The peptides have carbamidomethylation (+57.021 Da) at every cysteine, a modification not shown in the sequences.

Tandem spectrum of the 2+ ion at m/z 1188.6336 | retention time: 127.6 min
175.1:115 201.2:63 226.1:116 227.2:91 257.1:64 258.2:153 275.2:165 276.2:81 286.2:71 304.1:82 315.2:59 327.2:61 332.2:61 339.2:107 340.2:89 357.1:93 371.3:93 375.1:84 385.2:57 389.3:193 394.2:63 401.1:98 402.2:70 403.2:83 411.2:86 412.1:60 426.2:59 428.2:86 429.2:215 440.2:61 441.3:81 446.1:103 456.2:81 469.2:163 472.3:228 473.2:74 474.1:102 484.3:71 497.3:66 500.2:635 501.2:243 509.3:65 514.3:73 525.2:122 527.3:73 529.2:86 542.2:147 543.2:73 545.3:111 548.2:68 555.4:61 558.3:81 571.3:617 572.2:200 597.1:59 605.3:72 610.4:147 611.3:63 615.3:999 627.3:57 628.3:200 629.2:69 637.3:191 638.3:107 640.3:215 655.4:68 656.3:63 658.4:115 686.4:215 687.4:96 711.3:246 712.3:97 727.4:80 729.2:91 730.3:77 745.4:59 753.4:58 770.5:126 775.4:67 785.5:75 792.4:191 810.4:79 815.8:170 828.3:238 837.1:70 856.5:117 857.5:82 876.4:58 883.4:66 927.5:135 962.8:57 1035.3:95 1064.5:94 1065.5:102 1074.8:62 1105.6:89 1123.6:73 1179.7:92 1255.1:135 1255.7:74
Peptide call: AGVSNLLDILSAVTGQSIPELEK plus a sodium ion in place of a proton (+21.982 Da), site not determined
Chance of being right: 0.40
Peak annotations:
389.3  y3
1123.6  y10
315.2  b4
429.2  b5
542.2  b6
655.4  b7
770.5  b8
883.4  b9
258.2  y2-18
371.3  y3-18
1105.6  y10-18
411.2  b5-18
525.2  b6-17
753.4  b8-17
401.1  a5
514.3  a6
627.3  a7
637.3  y5 or b7-18
1179.7  prec-18^2

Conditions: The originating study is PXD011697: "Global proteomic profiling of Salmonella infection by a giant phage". Experimental condition: organism: Salmonella enterica serovar Typhimurium; material: cells; medium: M9CA medium with glucose. Protein digestion was performed with trypsin. Acquired on Orbitrap Fusion Lumos. Fragment m/z values are accurate only to about 0.5.